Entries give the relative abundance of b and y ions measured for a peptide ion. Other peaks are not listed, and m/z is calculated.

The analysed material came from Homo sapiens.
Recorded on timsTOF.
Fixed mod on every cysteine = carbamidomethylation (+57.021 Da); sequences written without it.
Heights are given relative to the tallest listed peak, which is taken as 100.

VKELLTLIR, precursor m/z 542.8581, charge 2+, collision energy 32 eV
- 288.20/24.4 "y2"
- 357.21/39.9 "b3"
- 401.29/25.7 "y3"
- 470.30/32.3 "b4"
- 502.33/48.5 "y4"
- 583.38/10.9 "b5"
- 615.42/28.9 "y5"
- 684.43/5.5 "b6"
- 728.50/50.8 "y6"
- 857.55/100.0 "y7"
- 910.60/16.6 "b8"
- 985.64/8.0 "y8"

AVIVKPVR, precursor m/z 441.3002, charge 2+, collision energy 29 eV
- 274.19/35.6 "y2"
- 371.24/100.0 "y3"
- 499.34/63.0 "y4"
- 598.40/38.4 "y5"
- 711.49/32.0 "y6"
- 810.56/30.1 "y7"

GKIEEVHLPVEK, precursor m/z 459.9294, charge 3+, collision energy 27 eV
- 276.16/19.9 "y2"
- 299.21/16.2 "b3"
- 361.71/22.2 "y6²⁺"
- 375.22/22.2 "y3"
- 397.21/32.1 "b7²⁺"
- 411.25/22.2 "y7²⁺"
- 428.25/28.8 "b4"
- 453.76/28.1 "b8²⁺"
- 472.28/21.9 "y4"
- 540.29/49.3 "y9²⁺"
- 551.82/45.7 "b10²⁺"
- 557.29/27.8 "b5"
- 585.36/19.2 "y5"
- 596.83/100.0 "y10²⁺"
- 656.36/32.4 "b6"
- 722.42/15.2 "y6"
- 793.42/24.2 "b7"
- 906.50/3.6 "b8"
- 950.53/30.8 "y8"
- 1079.57/12.9 "y9"
- 1102.63/15.6 "b10"

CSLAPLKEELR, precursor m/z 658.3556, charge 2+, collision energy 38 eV
- 248.07/83.8 "b2"
- 361.15/94.6 "b3"
- 417.25/100.0 "y3"
- 546.29/71.6 "y4"
- 674.38/89.2 "y5"
- 787.47/81.1 "y6"
- 884.52/47.3 "y7"
- 955.56/71.6 "y8"

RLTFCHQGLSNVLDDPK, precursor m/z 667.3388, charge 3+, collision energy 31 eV
- 474.22/43.8 "y4"
- 518.31/67.5 "b4"
- 557.28/91.3 "b9²⁺"
- 587.30/56.2 "y5"
- 600.80/87.5 "b10²⁺"
- 678.34/31.2 "b5"
- 815.39/72.5 "y14²⁺"
- 878.93/100.0 "b15²⁺"
- 943.46/41.3 "b7"
- 1000.53/53.8 "y9"
- 1057.55/61.2 "y10"
- 1185.61/95.0 "y11"